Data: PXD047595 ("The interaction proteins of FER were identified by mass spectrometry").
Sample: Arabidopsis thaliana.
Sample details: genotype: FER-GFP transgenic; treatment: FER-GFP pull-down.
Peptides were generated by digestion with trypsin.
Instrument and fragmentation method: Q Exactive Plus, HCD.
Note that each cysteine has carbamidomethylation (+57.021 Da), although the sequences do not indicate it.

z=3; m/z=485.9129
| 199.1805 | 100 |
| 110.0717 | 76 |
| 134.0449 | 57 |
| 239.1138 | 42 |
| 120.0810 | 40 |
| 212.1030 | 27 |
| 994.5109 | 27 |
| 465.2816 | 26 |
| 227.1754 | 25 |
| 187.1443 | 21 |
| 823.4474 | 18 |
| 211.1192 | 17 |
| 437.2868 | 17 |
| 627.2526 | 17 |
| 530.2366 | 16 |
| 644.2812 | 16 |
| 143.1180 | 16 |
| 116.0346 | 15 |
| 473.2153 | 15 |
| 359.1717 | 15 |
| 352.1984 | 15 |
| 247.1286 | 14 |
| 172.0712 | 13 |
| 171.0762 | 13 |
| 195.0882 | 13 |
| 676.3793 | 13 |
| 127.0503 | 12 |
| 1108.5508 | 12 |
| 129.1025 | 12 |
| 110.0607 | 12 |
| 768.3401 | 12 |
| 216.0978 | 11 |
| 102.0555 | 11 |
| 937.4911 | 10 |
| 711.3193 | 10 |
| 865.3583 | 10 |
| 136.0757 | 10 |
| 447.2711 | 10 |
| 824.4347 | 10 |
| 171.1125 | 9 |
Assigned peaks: 110.0717 H immonium | 116.0346 y1-H2O | 120.0810 F immonium | 134.0449 y1 | 172.0712 internal-NG | 199.1805 a2 | 211.1192 internal-TH-CO | 212.1030 internal-PN | 216.0978 internal-NT | 227.1754 b2 | 239.1138 internal-TH | 247.1286 y2 | 352.1984 internal-ITH | 359.1717 internal-PNF | 437.2868 a4 | 447.2711 b4-H2O | 465.2816 b4 | 473.2153 internal-PNFN | 530.2366 internal-PNFNG | 644.2812 internal-PNFNGN | 676.3793 b6 | 823.4474 b7 | 937.4911 b8 | 994.5109 b9 | 1108.5508 b10
Top candidate: IITHPNFNGNTLD
ID confidence: 99%
Next best: n/a
Formula: C64H98N18O21
Mass error: +1.0 ppm
Matched intensity: 78%
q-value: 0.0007
From protein: Trypsin (P00761)
Location: 78-90
Residues whose order the peaks leave open: T3-H4, P5-N6